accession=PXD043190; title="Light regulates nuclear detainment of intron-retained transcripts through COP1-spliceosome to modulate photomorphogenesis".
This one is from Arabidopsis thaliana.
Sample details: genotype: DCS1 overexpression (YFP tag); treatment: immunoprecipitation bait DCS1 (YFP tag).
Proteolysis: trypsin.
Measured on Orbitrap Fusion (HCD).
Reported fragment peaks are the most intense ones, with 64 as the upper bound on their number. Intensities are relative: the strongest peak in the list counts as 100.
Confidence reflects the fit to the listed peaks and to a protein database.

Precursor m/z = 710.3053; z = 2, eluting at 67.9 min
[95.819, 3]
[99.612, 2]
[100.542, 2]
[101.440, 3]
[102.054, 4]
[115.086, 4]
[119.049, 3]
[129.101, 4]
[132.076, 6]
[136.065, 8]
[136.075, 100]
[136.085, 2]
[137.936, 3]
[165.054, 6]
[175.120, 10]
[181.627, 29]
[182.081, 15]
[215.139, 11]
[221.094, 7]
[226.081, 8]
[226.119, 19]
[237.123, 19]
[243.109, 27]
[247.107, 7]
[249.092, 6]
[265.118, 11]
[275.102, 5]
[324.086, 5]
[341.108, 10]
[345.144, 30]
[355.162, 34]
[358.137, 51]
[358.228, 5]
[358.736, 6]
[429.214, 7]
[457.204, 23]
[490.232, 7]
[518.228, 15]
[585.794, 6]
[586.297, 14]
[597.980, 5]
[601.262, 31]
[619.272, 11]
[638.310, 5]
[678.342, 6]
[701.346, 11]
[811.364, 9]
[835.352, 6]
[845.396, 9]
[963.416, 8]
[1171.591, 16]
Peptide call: NQDVPQEYTYY
Match probability: 99%
Competing matches: -
Elemental formula: C64H86N14O23
Monoisotopic mass: 1418.5990 Da
Mass error: -2.1 ppm
Bond coverage: 6 of 10
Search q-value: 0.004
Measured neutral mass: 1418.596 Da
Specificity: one end was not made by the enzyme
Order taken from the database: N1-Q2, P5-E7, Y8-T9
Peak annotations:
Y immonium 136.075
b3 358.137
int. PQE 355.162
y2 345.144
b2 243.109
b4 457.204
int. YT-CO 237.123
int. PQ 226.119
int. PQEY 518.228
y1 182.081
int. PQEYT 619.272
int. YT 265.118
b3-NH3 341.108
b7 811.364
y7 963.416
b2-NH3 226.081
int. YT-H2O 247.107
E immonium 102.054